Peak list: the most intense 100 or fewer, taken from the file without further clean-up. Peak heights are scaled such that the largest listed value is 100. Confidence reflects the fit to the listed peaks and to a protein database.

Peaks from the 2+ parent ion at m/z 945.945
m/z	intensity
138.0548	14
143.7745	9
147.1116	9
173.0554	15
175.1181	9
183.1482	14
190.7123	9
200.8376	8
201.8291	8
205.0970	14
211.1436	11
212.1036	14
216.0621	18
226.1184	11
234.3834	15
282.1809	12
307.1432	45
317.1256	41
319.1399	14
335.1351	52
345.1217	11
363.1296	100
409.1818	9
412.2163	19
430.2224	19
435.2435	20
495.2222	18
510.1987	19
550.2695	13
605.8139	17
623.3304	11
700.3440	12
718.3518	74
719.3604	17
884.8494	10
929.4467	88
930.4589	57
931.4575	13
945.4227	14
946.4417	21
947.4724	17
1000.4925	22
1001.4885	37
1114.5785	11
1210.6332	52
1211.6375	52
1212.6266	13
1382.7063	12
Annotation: y1 (147.1116), int. PL-CO (183.1482), int. GF (205.0970), int. PL (211.1436), int. NP (212.1036), b2 (216.0621), int. PLA (282.1809), y2 (307.1432), int. FGN (319.1399), a3 (335.1351), b3-H2O (345.1217), b3 (363.1296), int. PADK (412.2163), y3 (435.2435), int. PNPAD (495.2222), b4 (510.1987), y4 (550.2695), y11 2+ (605.8139), y6-H2O (700.3440), y6 (718.3518), y6 M+1 (719.3604), y8 (929.4467), y9 (1000.4925), y11 (1210.6332), y11 M+1 (1211.6375)
Proposed peptide: [Carbamyl]-DGFFGNPLAPNPADKC[Carbamidomethyl]K, 99%
PTMs: carbamylation on the N-terminus and carbamidomethylation on C16; Formula: C83H123N23O26S; Protein match: Laminin subunit gamma-1 (LAMC1, P11047); Location: 866-882; Measured neutral mass: 1889.875 Da; Order not shown by the fragments: D1-G2, G5-N6, P7-L8, P10-N11, P12-A13

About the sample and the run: Sample: Homo sapiens. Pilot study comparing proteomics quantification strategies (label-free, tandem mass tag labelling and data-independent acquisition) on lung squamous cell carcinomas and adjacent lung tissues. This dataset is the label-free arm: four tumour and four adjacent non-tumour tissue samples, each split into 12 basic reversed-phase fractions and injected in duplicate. Sample conditions: material: lung tissue; clinical group: adjacent non-tumor lung; method: label-free LC-MS/MS, Q Exactive, basic reversed-phase fractionation; fraction: bRPLC fraction 10. Cleavage enzyme: trypsin. Method used for fragmentation: HCD.